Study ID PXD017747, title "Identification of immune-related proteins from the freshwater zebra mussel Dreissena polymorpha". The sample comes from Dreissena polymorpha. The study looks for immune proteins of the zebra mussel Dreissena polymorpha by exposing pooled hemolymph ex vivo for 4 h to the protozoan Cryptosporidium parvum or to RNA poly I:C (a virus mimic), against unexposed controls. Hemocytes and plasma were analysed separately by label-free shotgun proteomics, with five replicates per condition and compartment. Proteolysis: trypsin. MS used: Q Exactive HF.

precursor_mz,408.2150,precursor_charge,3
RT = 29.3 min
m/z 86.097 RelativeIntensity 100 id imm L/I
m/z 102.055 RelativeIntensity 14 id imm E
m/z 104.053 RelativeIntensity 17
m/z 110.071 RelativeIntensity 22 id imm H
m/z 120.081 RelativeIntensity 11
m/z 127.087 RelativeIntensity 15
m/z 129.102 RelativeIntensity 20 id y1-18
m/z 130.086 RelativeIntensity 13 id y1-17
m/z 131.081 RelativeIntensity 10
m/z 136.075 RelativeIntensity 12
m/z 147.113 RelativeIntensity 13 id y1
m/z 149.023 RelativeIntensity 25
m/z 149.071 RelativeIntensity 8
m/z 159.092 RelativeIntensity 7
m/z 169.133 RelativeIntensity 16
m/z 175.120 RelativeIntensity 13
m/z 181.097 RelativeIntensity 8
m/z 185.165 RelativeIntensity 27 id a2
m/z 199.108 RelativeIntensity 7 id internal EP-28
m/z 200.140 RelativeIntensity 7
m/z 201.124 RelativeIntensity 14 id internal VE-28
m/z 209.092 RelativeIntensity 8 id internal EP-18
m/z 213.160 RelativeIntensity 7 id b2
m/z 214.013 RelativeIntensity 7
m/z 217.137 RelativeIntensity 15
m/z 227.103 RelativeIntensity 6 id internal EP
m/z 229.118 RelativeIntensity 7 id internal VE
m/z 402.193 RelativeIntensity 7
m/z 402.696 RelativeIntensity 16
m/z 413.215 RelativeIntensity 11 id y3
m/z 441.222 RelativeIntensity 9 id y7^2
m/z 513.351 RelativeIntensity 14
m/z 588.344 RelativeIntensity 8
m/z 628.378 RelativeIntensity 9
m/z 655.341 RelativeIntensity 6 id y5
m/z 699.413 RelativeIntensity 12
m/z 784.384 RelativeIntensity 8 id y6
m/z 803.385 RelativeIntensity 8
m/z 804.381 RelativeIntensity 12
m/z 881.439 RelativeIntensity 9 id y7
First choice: IVEPEELHEK
Confidence: 99%
Molecular formula: C54H87N13O19 | Calculated mass: 1221.6241 Da | Error: -0.8 ppm | Share of listed intensity explained: 54% | Measured neutral mass: 1221.623 Da | Order not fixed by the main ion series: I1-V2, E6-L7, H8-E9